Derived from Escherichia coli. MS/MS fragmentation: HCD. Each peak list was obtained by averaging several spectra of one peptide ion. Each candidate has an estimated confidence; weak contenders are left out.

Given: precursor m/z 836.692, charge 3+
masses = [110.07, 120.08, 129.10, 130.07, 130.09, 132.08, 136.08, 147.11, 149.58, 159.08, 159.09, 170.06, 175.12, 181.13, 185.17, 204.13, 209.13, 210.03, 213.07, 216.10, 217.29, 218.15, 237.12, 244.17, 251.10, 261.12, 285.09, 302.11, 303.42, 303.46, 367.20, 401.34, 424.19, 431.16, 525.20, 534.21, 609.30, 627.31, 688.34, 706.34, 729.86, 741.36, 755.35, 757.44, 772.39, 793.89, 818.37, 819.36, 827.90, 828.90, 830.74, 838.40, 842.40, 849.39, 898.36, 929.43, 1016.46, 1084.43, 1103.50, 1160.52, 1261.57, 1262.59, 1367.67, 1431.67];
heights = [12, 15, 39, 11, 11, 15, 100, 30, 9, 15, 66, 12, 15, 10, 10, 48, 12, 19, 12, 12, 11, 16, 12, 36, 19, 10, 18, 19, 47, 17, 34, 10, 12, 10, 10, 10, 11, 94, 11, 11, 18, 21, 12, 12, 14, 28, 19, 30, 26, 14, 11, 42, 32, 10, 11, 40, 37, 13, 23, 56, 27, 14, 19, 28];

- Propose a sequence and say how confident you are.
  WDEKW[+3.9949]GYDYTGSSSTNPYYGK
Conf.: very high

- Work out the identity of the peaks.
  * 136.08 = Imm-Y
* 627.31 = y5
* 159.09 = Imm-W
* 1160.52 = y11
* 204.13 = y2
* 929.43 = y8
* 129.10 = y1-18
* 1016.46 = y9
* 367.20 = y3
* 842.40 = y7
* 147.11 = y1
* 1261.57 = y12
* 1103.50 = y10
* 741.36 = y6
* 302.11 = b2
* 159.08 = internal TG
* 1262.59 = y12 13C
* 1084.43 = b8
* 424.19 = internal PYY
* 216.10 = internal TN
* 130.09 = y1-17
* 431.16 = b3
* 261.12 = internal PY
* 534.21 = b8-17^2

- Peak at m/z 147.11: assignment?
  At m/z 147.11: y1, corresponding to the last residue (K), charge 1+.